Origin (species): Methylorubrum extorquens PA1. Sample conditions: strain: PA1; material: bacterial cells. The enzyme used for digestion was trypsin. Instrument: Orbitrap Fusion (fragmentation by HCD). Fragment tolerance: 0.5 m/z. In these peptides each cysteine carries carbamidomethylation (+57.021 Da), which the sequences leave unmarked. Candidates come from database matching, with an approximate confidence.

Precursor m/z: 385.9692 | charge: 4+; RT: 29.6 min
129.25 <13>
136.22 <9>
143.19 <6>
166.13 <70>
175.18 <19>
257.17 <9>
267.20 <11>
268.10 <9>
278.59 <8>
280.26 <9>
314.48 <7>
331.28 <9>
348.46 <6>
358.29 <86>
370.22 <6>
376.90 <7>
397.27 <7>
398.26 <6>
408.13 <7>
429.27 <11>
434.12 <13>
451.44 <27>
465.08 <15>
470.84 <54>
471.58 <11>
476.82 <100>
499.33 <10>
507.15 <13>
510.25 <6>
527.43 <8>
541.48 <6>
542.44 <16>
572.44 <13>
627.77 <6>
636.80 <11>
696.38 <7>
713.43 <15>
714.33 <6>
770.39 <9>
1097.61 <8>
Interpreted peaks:
- 166.13: y2 2+
- 175.18: y1
- 280.26: y4 2+
- 331.28: y2
- 358.29: y6 2+
- 370.22: a3
- 429.27: y3-NH3
- 434.12: y11 3+
- 451.44: y8 2+
- 470.84: y12-H2O 3+
- 476.82: y12 3+
- 541.48: y4-H2O
- 542.44: y4-NH3
- 572.44: y10 2+
Sequences that fit:
1) IQRLEADGVIDRR (0.99)
Modifications: none
Elemental formula: C64H113N23O21
Calculated mass: 1539.8481 Da
Backbone bonds with an ion: 8 of 12
Protein match: Transcriptional regulator (BK022_20520, A0A1S1P245)
Protein positions: 38-50
Organism: Methylorubrum extorquens
Observed mass: 1539.848 Da